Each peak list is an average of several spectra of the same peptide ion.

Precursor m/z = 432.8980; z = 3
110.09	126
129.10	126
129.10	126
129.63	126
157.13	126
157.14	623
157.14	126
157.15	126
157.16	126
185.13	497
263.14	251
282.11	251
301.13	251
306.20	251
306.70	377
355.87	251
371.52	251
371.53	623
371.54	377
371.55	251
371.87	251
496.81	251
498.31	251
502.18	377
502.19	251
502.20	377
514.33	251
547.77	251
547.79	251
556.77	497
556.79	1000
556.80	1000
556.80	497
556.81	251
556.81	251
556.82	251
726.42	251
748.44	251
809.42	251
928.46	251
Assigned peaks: y4 (498.31), y5^2 (306.20), y6 (726.42), y8 (928.46), y10^2 (556.79), y10^3 (371.53), b2 (185.13), y10-18^2 (547.77), a2 (157.13), internal PSDSD (502.18), y10^3 13C (371.87)
Possible identities:
1) ALPSDSDLKLHT (0.90)
Formula: C56H93N15O20
Calculated mass: 1295.6721 Da
Share of listed intensity explained: 33%

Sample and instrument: Sample organism: Zea mays. Note that fragmentation was by CID.